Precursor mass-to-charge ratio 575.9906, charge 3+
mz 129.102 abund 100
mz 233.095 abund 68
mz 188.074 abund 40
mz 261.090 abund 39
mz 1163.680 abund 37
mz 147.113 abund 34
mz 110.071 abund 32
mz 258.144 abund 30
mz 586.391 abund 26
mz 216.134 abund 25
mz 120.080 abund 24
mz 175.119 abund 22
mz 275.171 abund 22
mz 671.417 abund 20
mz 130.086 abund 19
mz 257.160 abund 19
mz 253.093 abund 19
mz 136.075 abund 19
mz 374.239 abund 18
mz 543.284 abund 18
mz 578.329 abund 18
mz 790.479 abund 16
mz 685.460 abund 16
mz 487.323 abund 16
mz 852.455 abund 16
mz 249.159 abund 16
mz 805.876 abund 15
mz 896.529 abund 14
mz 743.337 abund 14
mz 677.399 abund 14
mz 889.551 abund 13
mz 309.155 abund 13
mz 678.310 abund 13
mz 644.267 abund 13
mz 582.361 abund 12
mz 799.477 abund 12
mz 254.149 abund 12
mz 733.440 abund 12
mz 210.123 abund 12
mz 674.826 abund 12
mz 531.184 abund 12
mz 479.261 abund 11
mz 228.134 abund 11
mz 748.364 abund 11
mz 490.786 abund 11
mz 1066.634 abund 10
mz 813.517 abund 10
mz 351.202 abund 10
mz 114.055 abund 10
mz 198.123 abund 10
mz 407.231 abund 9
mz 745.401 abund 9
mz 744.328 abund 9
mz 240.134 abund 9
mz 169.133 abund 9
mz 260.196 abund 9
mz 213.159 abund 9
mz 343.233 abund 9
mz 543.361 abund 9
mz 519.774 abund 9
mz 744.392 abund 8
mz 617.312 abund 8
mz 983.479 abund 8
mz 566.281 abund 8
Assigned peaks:
- 147.113: y1 +K
- 275.171: y2 +Q
- 374.239: y3 +V
- 487.323: y4 +L
- 586.391: y5 +V
- 685.460: y6 +V
- 343.233: y6++
- 813.517: y7 +Q
- 582.361: y11++
- 733.440: y14++ +SSK
- 261.090: b2 +ME
- 129.102: y1-H2O
- 130.086: y1-NH3
- 257.160: y2-H2O
- 258.144: y2-NH3
- 233.095: a2
- 254.149: int GPV
- 351.202: int PGPV
- 479.261: int PGPVQ
- 578.329: int PGPVQV
Top hit: MESSKPGPVQVVLVQK - 0.99
Formula: C76H132N20O23S
Calculated mass: 1724.9495 Da
Explained intensity: 44%
Protein match: Atlastin-3 (ATL3, Q6DD88)
Residues: 19-34
Protein's organism: Homo sapiens
Precursor neutral mass: 1724.950 Da

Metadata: Biological source: Homo sapiens. Recorded for this sample: clinical group: histologically normal; time: adult; material: CD8+ T cells; extract: basic reversed-phase peptide fractionation; method: basic reversed-phase fractionation, LTQ Orbitrap Elite; fraction: 13. These are HCD spectra.